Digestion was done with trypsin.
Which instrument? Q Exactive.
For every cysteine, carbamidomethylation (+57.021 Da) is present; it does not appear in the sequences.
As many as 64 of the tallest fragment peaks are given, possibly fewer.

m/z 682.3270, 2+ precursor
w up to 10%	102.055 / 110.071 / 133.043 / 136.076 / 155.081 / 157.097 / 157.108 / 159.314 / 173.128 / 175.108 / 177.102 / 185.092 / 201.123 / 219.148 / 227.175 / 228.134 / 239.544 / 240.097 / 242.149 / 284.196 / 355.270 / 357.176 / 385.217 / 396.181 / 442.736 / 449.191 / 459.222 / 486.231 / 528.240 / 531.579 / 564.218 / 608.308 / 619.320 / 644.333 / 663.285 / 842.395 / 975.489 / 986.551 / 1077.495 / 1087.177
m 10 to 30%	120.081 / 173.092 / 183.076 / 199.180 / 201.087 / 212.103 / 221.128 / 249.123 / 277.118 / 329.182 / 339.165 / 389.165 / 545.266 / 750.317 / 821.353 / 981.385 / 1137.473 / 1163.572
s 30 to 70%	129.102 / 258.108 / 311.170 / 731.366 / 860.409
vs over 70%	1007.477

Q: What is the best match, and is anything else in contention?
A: EAGVFESVRPSGE
How sure: 99%

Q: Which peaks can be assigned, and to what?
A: 389.165 y4 | 545.266 y5 | 644.333 y6 | 731.366 y7 | 860.409 y8 | 1007.477 y9 | 1163.572 y11 | 201.087 b2 | 258.108 b3 | 357.176 b4 | 975.489 b9 | 528.240 y5-NH3 | 842.395 y8-H2O | 183.076 b2-H2O | 240.097 b3-H2O | 339.165 b4-H2O | 486.231 b5-H2O | 102.055 a1 | 173.092 a2 | 329.182 a4 | 129.102 GV-CO internal | 157.097 GV internal | 185.092 PS internal | 228.134 AGV internal | 249.123 FE-CO internal | 277.118 FE internal | 120.081 imm F

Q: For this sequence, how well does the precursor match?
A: Expected m/z 682.3281; deviation -1.5 ppm.

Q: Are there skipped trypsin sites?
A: No site was missed.

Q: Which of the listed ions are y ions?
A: y4, y5, y6, y7, y8, y9 and y11.

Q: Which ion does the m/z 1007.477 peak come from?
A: m/z 1007.477 is assigned as y9, that is, the last 9 residues (FESVRPSGE), charge 1+.